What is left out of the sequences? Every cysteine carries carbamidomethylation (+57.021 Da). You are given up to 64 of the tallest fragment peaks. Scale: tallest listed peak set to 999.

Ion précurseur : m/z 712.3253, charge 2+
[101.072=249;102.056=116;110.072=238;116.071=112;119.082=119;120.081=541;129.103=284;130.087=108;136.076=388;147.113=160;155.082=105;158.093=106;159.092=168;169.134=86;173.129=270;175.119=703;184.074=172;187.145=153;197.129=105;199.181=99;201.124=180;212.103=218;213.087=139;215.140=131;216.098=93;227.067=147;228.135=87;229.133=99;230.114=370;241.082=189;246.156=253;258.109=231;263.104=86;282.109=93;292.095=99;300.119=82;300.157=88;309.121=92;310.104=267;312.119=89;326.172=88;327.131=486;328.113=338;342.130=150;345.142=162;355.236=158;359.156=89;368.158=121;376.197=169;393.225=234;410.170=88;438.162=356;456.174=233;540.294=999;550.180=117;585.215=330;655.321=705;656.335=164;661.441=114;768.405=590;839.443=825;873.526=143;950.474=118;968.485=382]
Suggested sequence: [-17.0265]-QDTQEALDFFAR
Est. probability: 99%
PTMs: cyclisation to pyroglutamate on the N-terminus
Chemical formula: C63H90N16O22
Precursor error: -3.9 ppm
Taxon: Neurospora crassa
Neutral mass: 1422.636 Da
Order taken from the database: Q1-D2
Annotated peaks: imm Q = 101.072, imm E = 102.056, imm F = 120.081, y1-NH3 = 158.093, y1 = 175.119, int(TQ-H2O) = 212.103, b2 = 227.067, y2-NH3 = 229.133, int(TQ) = 230.114, y2 = 246.156, int(QE) = 258.109, int(DF) = 263.104, a3 = 300.119, int(ALD) = 300.157, b3-H2O = 310.104, int(DTQ-H2O) = 327.131, b3 = 328.113, int(DTQ) = 345.142, int(TQE) = 359.156, y3-NH3 = 376.197, y3 = 393.225, int(DFF) = 410.170, b4-H2O = 438.162, b4 = 456.174, y4 = 540.294, b5 = 585.215, y5 = 655.321, y6 = 768.405, y7 = 839.443, y8-H2O = 950.474, y8 = 968.485

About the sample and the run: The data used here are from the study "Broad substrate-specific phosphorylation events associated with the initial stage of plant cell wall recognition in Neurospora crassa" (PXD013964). The biological material was derived from Neurospora crassa. Recorded for this sample: strain: FGSC 2489; genotype: wild type; medium: Vogel's salts, pre-grown on 2% sucrose; treatment: cellobiose; dose: 0.5%; time: 2 minute. For digestion, trypsin was used. Spectrometer: Q Exactive.